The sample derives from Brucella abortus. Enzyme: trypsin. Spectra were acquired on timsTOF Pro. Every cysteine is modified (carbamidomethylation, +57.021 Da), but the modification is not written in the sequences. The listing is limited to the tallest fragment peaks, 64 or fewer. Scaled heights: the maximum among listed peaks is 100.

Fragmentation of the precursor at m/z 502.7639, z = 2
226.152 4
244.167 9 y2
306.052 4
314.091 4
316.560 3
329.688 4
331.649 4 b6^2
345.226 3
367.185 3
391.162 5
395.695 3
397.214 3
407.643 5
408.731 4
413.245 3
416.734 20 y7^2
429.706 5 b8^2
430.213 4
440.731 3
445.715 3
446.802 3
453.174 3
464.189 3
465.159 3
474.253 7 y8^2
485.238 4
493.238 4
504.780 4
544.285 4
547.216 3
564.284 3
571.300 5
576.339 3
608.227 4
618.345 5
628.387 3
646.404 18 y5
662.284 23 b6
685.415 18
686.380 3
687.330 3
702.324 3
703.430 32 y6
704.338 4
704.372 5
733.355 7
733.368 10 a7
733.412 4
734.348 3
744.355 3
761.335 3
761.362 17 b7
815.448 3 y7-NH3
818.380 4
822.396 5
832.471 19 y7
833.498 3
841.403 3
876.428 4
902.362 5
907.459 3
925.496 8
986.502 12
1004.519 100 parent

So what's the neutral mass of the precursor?
1003.513 Da = 2 × (m/z − 1.00728).

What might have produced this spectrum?
GDEGFRVPK 99%